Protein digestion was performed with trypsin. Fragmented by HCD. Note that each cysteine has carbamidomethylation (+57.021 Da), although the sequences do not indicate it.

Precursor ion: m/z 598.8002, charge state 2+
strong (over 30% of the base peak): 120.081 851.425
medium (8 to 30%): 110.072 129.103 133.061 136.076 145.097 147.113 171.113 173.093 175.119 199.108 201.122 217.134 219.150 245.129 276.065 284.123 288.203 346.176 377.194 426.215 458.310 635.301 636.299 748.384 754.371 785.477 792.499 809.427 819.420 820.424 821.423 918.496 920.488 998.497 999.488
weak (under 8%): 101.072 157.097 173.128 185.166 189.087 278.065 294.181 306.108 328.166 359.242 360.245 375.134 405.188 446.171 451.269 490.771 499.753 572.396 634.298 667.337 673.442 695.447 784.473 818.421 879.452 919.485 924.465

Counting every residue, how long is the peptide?
Residues: 10.

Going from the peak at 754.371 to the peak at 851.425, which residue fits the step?
The interval measures 97.054 and matches proline (P), residue mass 97.053.

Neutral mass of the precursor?
Neutral mass = 2 × (m/z − 1.00728) = 1195.586 Da.

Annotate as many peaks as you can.
175.12,y1
451.27,y3
667.34,y5
754.37,y6
851.43,y7
426.22,y7^2+
998.50,y8
499.75,y8^2+
199.11,b2
346.18,b3
328.17,b3-H2O
171.11,a2
217.13,int PF-CO
245.13,int PF
120.08,imm F
136.08,imm Y

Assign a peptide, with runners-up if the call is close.
TPFPSSEIYR
ID confidence: 99%

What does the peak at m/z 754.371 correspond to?
It is y6 at m/z 754.371: the last 6 residues (SSEIYR), charge 1+.

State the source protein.
Alpha,alpha-trehalose-phosphate synthase [UDP-forming] (TPS1, Q92410, Candida albicans), residues 172 to 181.